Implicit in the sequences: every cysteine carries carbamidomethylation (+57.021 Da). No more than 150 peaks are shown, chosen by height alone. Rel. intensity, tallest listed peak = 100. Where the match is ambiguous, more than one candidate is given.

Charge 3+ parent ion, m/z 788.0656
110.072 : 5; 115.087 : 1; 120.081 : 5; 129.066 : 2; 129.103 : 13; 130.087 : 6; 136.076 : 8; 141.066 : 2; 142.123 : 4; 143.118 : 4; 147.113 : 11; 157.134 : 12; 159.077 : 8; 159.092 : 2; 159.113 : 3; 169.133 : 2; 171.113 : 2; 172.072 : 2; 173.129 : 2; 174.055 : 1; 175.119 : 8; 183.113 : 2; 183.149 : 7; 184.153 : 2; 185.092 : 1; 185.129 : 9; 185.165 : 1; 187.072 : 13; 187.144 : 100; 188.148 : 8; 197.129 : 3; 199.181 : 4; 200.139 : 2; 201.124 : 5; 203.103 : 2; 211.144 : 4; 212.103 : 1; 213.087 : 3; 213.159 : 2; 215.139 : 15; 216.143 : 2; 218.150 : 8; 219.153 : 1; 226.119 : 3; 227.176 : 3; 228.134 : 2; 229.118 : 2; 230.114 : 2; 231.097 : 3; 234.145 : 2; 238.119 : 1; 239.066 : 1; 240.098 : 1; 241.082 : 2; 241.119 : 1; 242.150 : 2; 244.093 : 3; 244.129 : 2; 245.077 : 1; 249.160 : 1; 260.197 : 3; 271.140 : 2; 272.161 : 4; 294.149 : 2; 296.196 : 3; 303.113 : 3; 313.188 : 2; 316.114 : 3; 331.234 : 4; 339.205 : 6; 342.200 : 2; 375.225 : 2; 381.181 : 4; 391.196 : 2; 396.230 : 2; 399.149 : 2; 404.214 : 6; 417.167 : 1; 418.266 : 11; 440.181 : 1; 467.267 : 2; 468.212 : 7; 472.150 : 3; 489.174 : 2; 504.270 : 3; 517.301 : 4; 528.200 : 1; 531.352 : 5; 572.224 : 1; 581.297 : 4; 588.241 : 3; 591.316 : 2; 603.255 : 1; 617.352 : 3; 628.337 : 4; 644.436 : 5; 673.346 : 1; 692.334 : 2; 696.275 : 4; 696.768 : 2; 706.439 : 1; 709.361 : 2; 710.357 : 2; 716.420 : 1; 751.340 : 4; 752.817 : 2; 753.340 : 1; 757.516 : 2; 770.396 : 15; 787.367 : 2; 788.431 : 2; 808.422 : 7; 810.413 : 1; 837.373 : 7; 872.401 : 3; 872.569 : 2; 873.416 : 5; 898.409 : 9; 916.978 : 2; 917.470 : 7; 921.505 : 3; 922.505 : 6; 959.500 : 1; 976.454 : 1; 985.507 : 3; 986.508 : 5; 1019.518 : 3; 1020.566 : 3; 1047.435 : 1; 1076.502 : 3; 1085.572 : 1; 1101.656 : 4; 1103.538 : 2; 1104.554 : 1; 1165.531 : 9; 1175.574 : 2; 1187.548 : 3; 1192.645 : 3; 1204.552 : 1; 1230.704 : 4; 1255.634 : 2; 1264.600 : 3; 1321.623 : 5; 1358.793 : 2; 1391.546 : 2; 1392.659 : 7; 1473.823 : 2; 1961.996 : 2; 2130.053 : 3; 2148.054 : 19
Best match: TIGEETEEDKETQDILLSLAK
Confidence: 99%
Modified residues: none; Chemical formula: C100H168N24O41; Mass error: -2.1 ppm; Intensity explained: 39%; Backbone bonds with an ion: 15 of 20; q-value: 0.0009; Taxon: Spodoptera frugiperda; Neutral mass: 2361.175 Da; Order not fixed by the main ion series: T1-I2, T6-E8, T12-D14
Peaks accounted for: y1-H2O = 129.103, y1-NH3 = 130.087, y1 = 147.113, a2 = 187.144, a2 isotope = 188.148, b2-H2O = 197.129, y2-H2O = 200.139, y2-NH3 = 201.124, b2 = 215.139, b2 isotope = 216.143, y2 = 218.150, y2 isotope = 219.153, b3 = 272.161, int GEE = 316.114, y3 = 331.234, int DIL = 342.200, y4 = 418.266, y5 = 531.352, y6 = 644.436, y7 = 757.516, y16++ = 916.978, y10 = 1101.656, y11 = 1230.704, y12 = 1358.793, y13 = 1473.823, y17 = 1961.996, y19-H2O = 2130.053, y19 = 2148.054

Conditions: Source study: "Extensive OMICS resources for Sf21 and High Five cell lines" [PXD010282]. Organisms in this study: Spodoptera frugiperda and Trichoplusia ni. Recorded for this sample: strain: Sf21; material: cells; extract: tryptic peptides, high pH reversed-phase prefractionated; method: MaxQuant Andromeda peak list, HCD FTMS. The protease used was trypsin. Charge deconvolution was applied to those fragments whose charge was readable.